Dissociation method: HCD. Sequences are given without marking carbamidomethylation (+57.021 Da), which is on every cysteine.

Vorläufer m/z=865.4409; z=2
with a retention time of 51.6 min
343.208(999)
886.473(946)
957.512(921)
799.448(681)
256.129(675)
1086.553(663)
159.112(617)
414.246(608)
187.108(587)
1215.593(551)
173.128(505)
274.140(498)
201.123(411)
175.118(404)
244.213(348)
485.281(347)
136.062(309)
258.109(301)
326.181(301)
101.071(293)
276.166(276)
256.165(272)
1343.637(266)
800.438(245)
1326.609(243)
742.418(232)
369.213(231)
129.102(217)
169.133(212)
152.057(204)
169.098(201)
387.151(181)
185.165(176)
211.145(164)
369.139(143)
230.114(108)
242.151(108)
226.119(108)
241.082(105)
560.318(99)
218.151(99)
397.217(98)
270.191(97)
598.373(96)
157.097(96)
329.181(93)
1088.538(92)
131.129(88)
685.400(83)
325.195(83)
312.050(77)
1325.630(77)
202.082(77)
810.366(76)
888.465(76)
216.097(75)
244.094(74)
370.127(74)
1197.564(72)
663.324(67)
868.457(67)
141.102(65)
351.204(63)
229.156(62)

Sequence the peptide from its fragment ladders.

Precursor neutral mass is 1728.867 Da (m/z 865.4409, charge state 2+).

We read the y series from the C-terminus, starting from water plus a proton (19.018):
y1 175.118: +156.100 = R
y3 343.208: +168.090 = maybe A + P; order not shown
y4 414.246: +71.038 = A
y5 485.281: +71.035 = A
y6 598.373: +113.092 = L/I
y7 685.400: +87.027 = S
y8 742.418: +57.018 = G
y9 799.448: +57.030 = G
y10 886.473: +87.025 = S
y11 957.512: +71.039 = A
y12 1086.553: +129.041 = E
y13 1215.593: +129.040 = E
y14 1343.637: +128.044 = Q
Whole peptide (MH+) minus the last y ion: 386.24 = a gap, not read here

b series read N-terminus first; origin at a proton (1.007):
b2 187.108: +186.101 = maybe S + V; order not shown
b3 274.140: +87.032 = S

From b 274.140, y 1343.637 and the neutral mass: 113.10 = L/I

Combined: (186.101 Da)SLQEEASGGSLAA(168.090 Da)R. These steps give only the mass of each gap. L is written for L/I.

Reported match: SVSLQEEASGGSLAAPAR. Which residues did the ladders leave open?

The gap of 186.101 is SV, calculated 186.100.
The gap of 168.090 is PA, calculated 168.090.
Its calculated mass is 1728.864 Da, and the precursor gives 1728.867.

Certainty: confident, 99%
Assignments:
immonium Q 101.071
a2 159.112
b2-H2O 169.098
SL-CO internal 173.128
y1 175.118
b2 187.108
SL internal 201.123
SGG internal 202.082
ASG internal 216.097
QE-CO internal 230.114
LQ internal 242.151
b3-H2O 256.129
LAA internal 256.165
QE internal 258.109
b3 274.140
y3-NH3 326.181
SLQ internal 329.181
y3 343.208
QEE-H2O internal 369.139
b4-H2O 369.213
QEE internal 387.151
y4-NH3 397.217
y4 414.246
y5 485.281
y6 598.373
y14-H2O++ 663.324
y7 685.400
y8 742.418
y9 799.448
y10-H2O 868.457
y10 886.473
y11 957.512
y12 1086.553
y13 1215.593
y14-H2O 1325.630
y14 1343.637